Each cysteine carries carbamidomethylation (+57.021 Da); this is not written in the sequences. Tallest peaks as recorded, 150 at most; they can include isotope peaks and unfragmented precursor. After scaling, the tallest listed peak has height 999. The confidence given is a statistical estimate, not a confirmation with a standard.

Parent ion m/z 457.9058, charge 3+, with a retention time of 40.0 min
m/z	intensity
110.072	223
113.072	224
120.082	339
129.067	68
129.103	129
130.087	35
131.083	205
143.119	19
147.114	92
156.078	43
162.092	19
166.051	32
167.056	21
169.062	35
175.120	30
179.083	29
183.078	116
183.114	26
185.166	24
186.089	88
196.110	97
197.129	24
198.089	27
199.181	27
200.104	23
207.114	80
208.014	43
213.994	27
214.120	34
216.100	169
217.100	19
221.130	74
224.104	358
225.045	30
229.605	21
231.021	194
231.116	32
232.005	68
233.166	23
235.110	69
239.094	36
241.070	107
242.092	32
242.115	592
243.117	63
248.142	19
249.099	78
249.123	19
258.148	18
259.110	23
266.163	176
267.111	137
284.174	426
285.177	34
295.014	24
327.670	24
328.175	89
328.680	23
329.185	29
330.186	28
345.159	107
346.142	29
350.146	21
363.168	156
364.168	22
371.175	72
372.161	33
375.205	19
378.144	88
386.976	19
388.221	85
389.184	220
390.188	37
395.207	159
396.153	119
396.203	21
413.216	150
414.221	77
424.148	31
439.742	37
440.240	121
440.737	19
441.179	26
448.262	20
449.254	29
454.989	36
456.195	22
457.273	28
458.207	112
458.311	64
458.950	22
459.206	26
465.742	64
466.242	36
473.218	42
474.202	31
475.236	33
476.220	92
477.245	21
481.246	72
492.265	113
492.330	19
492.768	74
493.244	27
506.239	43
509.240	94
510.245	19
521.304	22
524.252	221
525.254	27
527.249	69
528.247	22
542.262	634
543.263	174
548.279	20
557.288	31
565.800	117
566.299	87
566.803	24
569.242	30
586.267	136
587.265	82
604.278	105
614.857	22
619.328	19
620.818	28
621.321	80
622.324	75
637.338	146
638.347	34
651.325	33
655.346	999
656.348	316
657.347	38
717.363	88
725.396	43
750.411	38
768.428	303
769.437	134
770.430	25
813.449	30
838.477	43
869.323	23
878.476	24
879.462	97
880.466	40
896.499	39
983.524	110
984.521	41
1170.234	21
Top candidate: (+42.01)-AQFSQILEEHK
Assignment confidence: 99%
Mass error: +9.1 ppm
Matched intensity: 72%
Bond coverage: 9 of 10
Protein match: SH3 domain-binding protein 5-like (SH3BP5L, Q7L8J4)
Protein positions: 230-240
Organism: Homo sapiens
Precursor neutral mass: 1370.696 Da
What each peak is:
m/z 147.11: y1
m/z 284.17: y2
m/z 413.22: y3
m/z 207.11: y3(2+)
m/z 542.26: y4
m/z 655.35: y5
m/z 328.18: y5(2+)
m/z 768.43: y6
m/z 896.50: y7
m/z 983.52: y8
m/z 492.27: y8(2+)
m/z 565.80: y9(2+)
m/z 242.12: b2
m/z 389.18: b3
m/z 476.22: b4
m/z 604.28: b5
m/z 717.36: b6
m/z 129.10: y1-H2O
m/z 130.09: y1-NH3
m/z 266.16: y2-H2O
m/z 395.21: y3-H2O
m/z 524.25: y4-H2O
m/z 637.34: y5-H2O
m/z 878.48: y7-H2O
m/z 879.46: y7-NH3
m/z 439.74: y7-H2O(2+)
m/z 440.24: y7-NH3(2+)
m/z 557.29: y9-NH3(2+)
m/z 620.82: y10-H2O(2+)
m/z 621.32: y10-NH3(2+)
m/z 224.10: b2-H2O
m/z 371.18: b3-H2O
m/z 372.16: b3-NH3
m/z 586.27: b5-H2O
m/z 214.12: a2
m/z 198.09: SQ-H2O internal
m/z 216.10: SQ internal
m/z 217.10: FS-H2O internal
m/z 235.11: FS internal
m/z 249.10: EH-H2O internal
m/z 267.11: EH internal
m/z 329.19: SQI internal
m/z 345.16: QFS-H2O internal
m/z 363.17: QFS internal
m/z 378.14: EEH-H2O internal
m/z 396.15: EEH internal
m/z 509.24: LEEH internal
m/z 110.07: immonium H
m/z 120.08: immonium F
m/z 243.12: b2 M+1
m/z 285.18: y2 M+1
m/z 328.68: y5(2+) M+1
m/z 364.17: QFS internal M+1
m/z 390.19: b3 M+1
m/z 414.22: y3 M+1
m/z 492.77: y8(2+) M+1
m/z 510.25: LEEH internal M+1
m/z 525.25: y4-H2O M+1
m/z 543.26: y4 M+1
m/z 566.30: y9(2+) M+1
m/z 566.80: y9(2+) M+2
m/z 587.27: b5-H2O M+1
m/z 638.35: y5-H2O M+1
m/z 656.35: y5 M+1
m/z 657.35: y5 M+2
m/z 769.44: y6 M+1
m/z 880.47: y7-NH3 M+1
m/z 984.52: y8 M+1

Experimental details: The sample under study is from Homo sapiens. Digestion: trypsin. The experiment used HCD for fragmentation.